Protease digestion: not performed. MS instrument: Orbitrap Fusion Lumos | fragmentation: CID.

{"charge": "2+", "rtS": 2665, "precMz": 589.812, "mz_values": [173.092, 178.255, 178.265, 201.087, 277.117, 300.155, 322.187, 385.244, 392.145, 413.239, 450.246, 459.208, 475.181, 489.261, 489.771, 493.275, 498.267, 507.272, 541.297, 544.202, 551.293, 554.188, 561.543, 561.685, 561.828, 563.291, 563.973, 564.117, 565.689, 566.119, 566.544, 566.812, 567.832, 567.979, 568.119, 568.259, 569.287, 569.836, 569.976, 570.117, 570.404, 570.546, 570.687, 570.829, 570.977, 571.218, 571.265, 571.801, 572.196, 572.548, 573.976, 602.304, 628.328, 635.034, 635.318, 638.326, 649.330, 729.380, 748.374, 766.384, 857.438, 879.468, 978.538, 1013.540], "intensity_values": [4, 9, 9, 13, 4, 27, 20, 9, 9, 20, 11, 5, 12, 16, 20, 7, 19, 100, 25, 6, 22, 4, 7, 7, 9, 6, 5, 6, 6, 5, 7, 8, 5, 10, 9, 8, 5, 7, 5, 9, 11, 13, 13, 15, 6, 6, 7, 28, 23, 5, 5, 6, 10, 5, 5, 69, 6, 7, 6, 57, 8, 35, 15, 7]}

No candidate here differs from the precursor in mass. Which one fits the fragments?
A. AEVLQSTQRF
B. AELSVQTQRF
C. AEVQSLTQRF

Selected: A, AEVLQSTQRF. Per candidate, the matched b and y ions number 17 for A, 11 for B and 13 for C.

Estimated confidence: very strong, 99%
Annotated peaks: 322.187 [y2], 450.246 [y3], 551.293 [y4], 638.326 [y5], 766.384 [y6], 879.468 [y7], 978.538 [y8], 489.771 [y8^2+], 201.087 [b2], 300.155 [b3], 413.239 [b4], 541.297 [b5], 628.328 [b6], 729.380 [b7], 857.438 [b8], 1013.540 [b9], 507.272 [b9^2+], 748.374 [y6-H2O], 498.267 [b9-H2O^2+], 173.092 [a2], 385.244 [a4]